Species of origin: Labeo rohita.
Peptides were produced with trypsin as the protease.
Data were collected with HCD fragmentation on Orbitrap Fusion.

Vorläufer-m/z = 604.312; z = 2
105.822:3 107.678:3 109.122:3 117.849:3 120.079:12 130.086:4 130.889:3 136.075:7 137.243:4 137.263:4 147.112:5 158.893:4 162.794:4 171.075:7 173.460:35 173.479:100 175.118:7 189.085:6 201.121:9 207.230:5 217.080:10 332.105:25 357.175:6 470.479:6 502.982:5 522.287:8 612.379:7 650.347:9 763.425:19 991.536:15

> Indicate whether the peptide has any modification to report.
No modification to report.

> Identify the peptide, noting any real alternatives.
* TDDILQDIFK, 99%

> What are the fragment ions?
120.079 [Imm-F], 130.086 [y1-NH3], 147.112 [y1], 189.085 [a2], 217.080 [b2], 332.105 [b3], 357.175 [int LQD], 522.287 [y4], 650.347 [y5], 763.425 [y6], 991.536 [y8]

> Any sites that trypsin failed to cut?
Count: 0.